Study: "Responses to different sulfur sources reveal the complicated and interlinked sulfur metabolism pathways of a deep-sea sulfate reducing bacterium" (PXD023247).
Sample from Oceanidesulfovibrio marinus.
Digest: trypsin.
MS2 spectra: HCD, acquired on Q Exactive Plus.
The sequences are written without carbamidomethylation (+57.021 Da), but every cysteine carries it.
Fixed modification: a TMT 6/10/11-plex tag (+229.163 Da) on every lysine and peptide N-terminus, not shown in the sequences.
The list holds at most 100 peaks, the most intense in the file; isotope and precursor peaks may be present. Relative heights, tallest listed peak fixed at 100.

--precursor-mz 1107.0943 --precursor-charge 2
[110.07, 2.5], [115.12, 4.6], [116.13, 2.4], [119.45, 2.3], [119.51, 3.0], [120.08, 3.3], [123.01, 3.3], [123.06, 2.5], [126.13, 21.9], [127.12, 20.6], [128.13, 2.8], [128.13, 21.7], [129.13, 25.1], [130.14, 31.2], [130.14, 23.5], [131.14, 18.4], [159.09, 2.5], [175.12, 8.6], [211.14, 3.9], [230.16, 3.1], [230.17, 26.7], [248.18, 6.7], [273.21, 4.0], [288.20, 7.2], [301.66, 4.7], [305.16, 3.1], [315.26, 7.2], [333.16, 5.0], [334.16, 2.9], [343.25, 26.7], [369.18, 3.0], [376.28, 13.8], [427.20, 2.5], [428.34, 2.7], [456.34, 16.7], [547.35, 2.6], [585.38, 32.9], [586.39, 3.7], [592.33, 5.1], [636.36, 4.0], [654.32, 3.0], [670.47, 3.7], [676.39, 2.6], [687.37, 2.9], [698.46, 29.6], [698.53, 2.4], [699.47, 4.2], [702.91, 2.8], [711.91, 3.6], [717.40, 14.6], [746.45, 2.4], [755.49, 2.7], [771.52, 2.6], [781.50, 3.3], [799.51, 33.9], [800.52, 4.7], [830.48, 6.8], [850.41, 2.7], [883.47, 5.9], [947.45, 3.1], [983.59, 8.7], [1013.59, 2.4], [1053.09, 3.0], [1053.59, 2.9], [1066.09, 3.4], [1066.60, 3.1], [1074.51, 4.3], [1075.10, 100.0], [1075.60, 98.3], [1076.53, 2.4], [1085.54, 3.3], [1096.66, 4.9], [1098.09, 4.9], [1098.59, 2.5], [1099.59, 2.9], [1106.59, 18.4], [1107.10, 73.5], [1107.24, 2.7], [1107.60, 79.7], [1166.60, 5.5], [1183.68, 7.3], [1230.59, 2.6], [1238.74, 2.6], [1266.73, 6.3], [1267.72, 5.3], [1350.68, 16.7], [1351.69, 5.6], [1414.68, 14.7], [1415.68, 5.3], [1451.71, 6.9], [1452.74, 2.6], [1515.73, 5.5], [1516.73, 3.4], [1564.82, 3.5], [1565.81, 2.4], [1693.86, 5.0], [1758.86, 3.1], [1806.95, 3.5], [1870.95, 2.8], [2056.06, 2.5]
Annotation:
175.12 → y1 +R
288.20 → y2 +L
850.41 → y7
947.45 → y8 +P
1230.59 → y10 +PW
1414.68 → y12 +PS
1515.73 → y13 +T
1870.95 → y16 +IEI
343.25 → b1 +L
456.34 → b2 +I
585.38 → b3 +E
698.46 → b4 +I
799.51 → b5 +T
983.59 → b7 +PS
1266.73 → b9 +PW
883.47 → y8-64
1166.60 → y10-64
1350.68 → y12-64
1564.82 → y14-64
1693.86 → y15-64
1806.95 → y16-64
781.50 → b5-18
315.26 → a1
428.34 → a2
670.47 → a4
771.52 → a5
1075.10 → prec-64(2+)
1098.09 → prec-18(2+)
1107.10 → prec(2+)
159.09 → imm W
230.17 → intact tag
126.13 → reporter
127.12 → reporter
128.13 → reporter
128.13 → reporter
129.13 → reporter
130.14 → reporter
130.14 → reporter
131.14 → reporter
586.39 → b3+i
699.47 → b4+i
800.52 → b5+i
1075.60 → prec-64(2+)+i
1098.59 → prec-18(2+)+i
1107.60 → prec(2+)+i
1351.69 → y12-64+i
1415.68 → y12+i
1516.73 → y13+i
Best hit: LIEITPSPWPGM[+15.9949]TQELR
Confidence in the match: very high
Mods: oxidation on M12
Monoisotopic mass: 2212.1765 Da
Explained intensity: 79%
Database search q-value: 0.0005
Protein: pyruvate carboxylase (E8L03_04525, A0ABX6NCB6)
Location: 249-265
Organism: Oceanidesulfovibrio marinus